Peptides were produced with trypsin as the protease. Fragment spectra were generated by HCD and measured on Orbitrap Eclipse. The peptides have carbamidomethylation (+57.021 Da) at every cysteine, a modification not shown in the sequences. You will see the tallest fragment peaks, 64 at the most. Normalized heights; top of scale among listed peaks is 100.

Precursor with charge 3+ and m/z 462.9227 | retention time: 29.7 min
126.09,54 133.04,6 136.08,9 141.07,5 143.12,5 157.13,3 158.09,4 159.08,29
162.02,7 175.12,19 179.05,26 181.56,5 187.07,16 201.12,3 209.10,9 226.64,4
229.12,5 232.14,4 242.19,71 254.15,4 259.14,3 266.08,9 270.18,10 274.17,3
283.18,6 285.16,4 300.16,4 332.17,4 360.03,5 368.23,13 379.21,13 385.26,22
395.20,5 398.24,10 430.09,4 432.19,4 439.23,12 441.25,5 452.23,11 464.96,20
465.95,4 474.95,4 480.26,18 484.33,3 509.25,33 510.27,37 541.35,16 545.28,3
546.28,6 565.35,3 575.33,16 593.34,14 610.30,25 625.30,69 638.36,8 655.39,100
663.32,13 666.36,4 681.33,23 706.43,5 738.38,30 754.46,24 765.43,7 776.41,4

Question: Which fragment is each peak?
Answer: Imm-K(ac)-NH3 (126.09), Imm-Y (136.08), Imm-K(ac) (143.12), y1-NH3 (158.09), y1 (175.12), b2 (209.10), y2 (232.14), y7-H2O(2+) (332.17), b3 (379.21), y3 (395.20), y4 (452.23), b4 (480.26), y5 (509.25), a5 (565.35), b5-H2O (575.33), b5 (593.34), y6 (610.30), y7-H2O (663.32), y7 (681.33), b6 (706.43), y8-H2O (776.41)

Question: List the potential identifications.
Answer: AHK[+42.0106]TIIATGGYGR, 0.98
Likely also present: DALDAYTR [z=2] - b2 (187.07), b3 (300.16), y3 (439.23), y4 (510.27), y5 (625.30), y6 (738.38)